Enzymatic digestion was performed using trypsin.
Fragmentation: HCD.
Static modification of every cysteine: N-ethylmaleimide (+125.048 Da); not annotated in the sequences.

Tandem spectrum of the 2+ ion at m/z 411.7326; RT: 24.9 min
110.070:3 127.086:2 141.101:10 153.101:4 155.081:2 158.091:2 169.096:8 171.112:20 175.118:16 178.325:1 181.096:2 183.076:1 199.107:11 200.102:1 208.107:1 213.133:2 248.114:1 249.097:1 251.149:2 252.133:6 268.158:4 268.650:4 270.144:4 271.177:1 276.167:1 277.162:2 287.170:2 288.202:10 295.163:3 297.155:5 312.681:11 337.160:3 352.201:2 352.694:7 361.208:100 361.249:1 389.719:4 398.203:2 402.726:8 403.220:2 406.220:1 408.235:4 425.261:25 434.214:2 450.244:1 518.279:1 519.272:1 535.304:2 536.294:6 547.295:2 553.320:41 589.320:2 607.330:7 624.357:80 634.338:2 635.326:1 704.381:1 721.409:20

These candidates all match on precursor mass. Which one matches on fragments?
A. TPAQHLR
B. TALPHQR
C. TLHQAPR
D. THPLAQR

A
Counting the matched b and y ions gives 12 for A, 3 for B, 4 for C and 3 for D.

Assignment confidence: 0.99
Assigned peaks:
- imm. H, 110.070
- internal PA-CO, 141.101
- y1-NH3, 158.091
- internal PA, 169.096
- a2, 171.112
- y1, 175.118
- b2-H2O, 181.096
- b2, 199.107
- internal AQ, 200.102
- internal HL, 251.149
- b3-H2O, 252.133
- y4-NH3++, 268.650
- b3, 270.144
- y2-NH3, 271.177
- y4++, 277.162
- y2, 288.202
- internal PAQ, 297.155
- y5++, 312.681
- internal AQH, 337.160
- y6-NH3++, 352.694
- y6++, 361.208
- b4, 398.203
- parent-H2O++, 402.726
- parent-NH3++, 403.220
- y3-NH3, 408.235
- y3, 425.261
- internal PAQH, 434.214
- internal AQHL, 450.244
- y4-NH3, 536.294
- internal PAQHL, 547.295
- y4, 553.320
- y5-NH3, 607.330
- y5, 624.357
- y6-NH3, 704.381
- y6, 721.409